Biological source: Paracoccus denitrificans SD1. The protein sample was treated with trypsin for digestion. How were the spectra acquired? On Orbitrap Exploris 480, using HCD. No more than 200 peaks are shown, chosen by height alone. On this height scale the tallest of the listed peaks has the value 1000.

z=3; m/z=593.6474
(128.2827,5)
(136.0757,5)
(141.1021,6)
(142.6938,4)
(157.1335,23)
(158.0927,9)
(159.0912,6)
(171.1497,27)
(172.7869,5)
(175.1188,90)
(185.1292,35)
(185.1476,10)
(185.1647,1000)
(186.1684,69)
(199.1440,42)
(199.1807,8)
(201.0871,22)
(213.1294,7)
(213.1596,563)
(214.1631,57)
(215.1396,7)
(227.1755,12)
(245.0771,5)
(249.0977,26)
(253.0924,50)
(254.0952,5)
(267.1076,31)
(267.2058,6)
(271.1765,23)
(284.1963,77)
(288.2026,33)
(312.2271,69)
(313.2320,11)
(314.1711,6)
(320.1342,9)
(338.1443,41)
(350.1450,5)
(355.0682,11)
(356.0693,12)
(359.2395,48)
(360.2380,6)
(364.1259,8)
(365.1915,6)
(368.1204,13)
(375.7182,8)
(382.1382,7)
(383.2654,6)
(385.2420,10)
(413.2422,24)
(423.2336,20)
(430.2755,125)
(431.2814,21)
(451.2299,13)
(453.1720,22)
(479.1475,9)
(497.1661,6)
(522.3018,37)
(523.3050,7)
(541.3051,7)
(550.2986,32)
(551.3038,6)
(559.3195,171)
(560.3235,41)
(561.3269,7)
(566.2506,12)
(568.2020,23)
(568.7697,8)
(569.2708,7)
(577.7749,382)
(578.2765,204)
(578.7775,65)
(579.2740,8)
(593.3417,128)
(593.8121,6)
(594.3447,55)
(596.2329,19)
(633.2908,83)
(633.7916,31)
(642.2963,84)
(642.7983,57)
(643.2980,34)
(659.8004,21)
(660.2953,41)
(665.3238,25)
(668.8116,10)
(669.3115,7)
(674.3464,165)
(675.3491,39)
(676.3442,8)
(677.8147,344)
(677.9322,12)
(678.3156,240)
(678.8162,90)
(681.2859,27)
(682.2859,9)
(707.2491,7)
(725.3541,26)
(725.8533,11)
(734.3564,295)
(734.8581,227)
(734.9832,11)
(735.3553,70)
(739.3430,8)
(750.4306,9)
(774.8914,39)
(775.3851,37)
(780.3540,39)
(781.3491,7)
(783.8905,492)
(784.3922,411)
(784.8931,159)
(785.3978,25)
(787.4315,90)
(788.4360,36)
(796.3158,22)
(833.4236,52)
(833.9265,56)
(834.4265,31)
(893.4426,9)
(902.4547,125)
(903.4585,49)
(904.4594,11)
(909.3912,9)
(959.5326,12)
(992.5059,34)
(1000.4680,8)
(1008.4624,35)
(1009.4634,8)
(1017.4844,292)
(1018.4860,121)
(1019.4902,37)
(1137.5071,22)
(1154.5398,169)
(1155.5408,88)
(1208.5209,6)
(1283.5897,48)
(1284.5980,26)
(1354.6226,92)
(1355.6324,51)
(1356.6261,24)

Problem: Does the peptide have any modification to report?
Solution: Modifications to report: none.

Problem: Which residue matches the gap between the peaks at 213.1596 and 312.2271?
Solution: A residue mass of 99.0684, that of valine (V), matches the observed gap of 99.0675.

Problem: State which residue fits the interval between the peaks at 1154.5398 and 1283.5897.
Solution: The residue mass of glutamate (E) is 129.0426, which matches the gap of 129.0499.

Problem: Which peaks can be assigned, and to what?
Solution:
mz,ion
175.1188,y1
288.2026,y2
359.2395,y3
430.2755,y4
559.3195,y5
674.3464,y6
787.4315,y7
902.4547,y8
1017.4844,y9
1154.5398,y10
577.7749,y10++
1283.5897,y11
642.2963,y11++
1354.6226,y12
677.8147,y12++
734.3564,y13++
783.8905,y14++
833.4236,y15++
213.1596,b2
312.2271,b3
992.5059,b9
158.0927,y1-NH3
271.1765,y2-NH3
541.3051,y5-H2O
1137.5071,y10-NH3
568.7697,y10-H2O++
633.2908,y11-H2O++
668.8116,y12-H2O++
725.3541,y13-H2O++
774.8914,y14-H2O++
185.1647,a2
157.1335,internal-IA-CO
171.1497,internal-VV-CO
185.1292,internal-IA
199.1440,internal-VV
201.0871,internal-AE
245.0771,internal-DE
249.0977,internal-EH-H2O
253.0924,internal-HD
267.1076,internal-EH
284.1963,internal-VIA
314.1711,internal-IAE
320.1342,internal-AEH-H2O
338.1443,internal-AEH
364.1259,internal-EHD-H2O
368.1204,internal-HDD
382.1382,internal-EHD
383.2654,internal-VVIA
413.2422,internal-VIAE
451.2299,internal-IAEH
453.1720,internal-AEHD
497.1661,internal-EHDD
186.1684,a2 isotope
214.1631,b2 isotope
254.0952,internal-HD isotope
313.2320,b3 isotope
431.2814,y4 isotope
560.3235,y5 isotope
561.3269,y5 2nd isotope
569.2708,y10-H2O++ isotope
578.2765,y10++ isotope
578.7775,y10++ 2nd isotope
579.2740,y10++ 3rd isotope
633.7916,y11-H2O++ isotope
642.7983,y11++ isotope
643.2980,y11++ 2nd isotope
669.3115,y12-H2O++ isotope
675.3491,y6 isotope
678.3156,y12++ isotope
678.8162,y12++ 2nd isotope
725.8533,y13-H2O++ isotope
734.8581,y13++ isotope
735.3553,y13++ 2nd isotope
784.3922,y14++ isotope
784.8931,y14++ 2nd isotope
785.3978,y14++ 3rd isotope
788.4360,y7 isotope
833.9265,y15++ isotope
834.4265,y15++ 2nd isotope
903.4585,y8 isotope
904.4594,y8 2nd isotope
1018.4860,y9 isotope
1019.4902,y9 2nd isotope
1155.5408,y10 isotope
1284.5980,y11 isotope
1355.6324,y12 isotope
1356.6261,y12 2nd isotope

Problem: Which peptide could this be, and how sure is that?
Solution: LVVIAEHDDIDEAAIR, 99%

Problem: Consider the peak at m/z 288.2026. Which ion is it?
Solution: m/z 288.2026 = y2; the last 2 residues (IR), charge 1+.

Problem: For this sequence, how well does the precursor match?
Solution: Computed m/z 593.6476, giving -0.4 ppm error.

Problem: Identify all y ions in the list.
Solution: y1, y2, y3, y4, y5, y6, y7, y8, y9, y10, y11, y12, y13, y14 and y15.

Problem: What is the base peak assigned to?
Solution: It is a2 at m/z 185.1647: the first 2 residues (LV), charge 1+, minus CO.